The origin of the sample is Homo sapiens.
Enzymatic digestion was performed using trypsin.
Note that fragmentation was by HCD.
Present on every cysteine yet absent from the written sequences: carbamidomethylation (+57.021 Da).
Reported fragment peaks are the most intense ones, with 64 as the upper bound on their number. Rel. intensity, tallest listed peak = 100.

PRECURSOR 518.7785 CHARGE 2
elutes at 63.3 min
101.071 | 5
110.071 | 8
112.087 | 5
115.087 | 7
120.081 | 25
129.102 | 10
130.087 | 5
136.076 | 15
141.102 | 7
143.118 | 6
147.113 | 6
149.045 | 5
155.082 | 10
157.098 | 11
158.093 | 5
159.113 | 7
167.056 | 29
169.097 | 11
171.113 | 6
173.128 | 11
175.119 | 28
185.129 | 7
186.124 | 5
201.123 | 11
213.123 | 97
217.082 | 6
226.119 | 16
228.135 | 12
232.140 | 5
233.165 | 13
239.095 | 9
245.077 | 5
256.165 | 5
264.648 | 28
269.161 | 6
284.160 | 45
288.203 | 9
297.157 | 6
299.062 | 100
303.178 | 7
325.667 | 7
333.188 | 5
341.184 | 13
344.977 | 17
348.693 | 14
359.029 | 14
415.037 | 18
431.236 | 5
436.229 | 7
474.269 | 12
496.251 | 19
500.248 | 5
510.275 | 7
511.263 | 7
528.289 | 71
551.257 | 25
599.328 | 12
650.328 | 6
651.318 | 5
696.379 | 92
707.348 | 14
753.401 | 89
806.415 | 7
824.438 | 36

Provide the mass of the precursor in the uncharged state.
A neutral mass of 1035.542 Da follows from (m/z − 1.00728) × 2.

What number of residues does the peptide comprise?
The peptide is 12 residues long.

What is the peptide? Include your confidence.
(ac)-AVAGPAPGAGAR
Match confidence: confident

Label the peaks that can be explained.
112.087 Imm-R-NH3 | 141.102 int. PA-CO | 143.118 int. VA-CO | 155.082 int. GP | 158.093 y_1-NH3+ | 169.097 int. PA | 171.113 int. VA | 175.119 y_1+ | 185.129 a_2+ | 213.123 b_2+ | 226.119 int. AGP | 228.135 int. VAG | 256.165 a_3+ | 264.648 y_6++ | 284.160 b_3+ | 297.157 int. AGPA | 303.178 y_3+ | 341.184 b_4+ | 348.693 y_8++ | 431.236 y_5+ | 511.263 y_6-NH3+ | 528.289 y_6+ | 599.328 y_7+ | 696.379 y_8+ | 753.401 y_9+ | 824.438 y_10+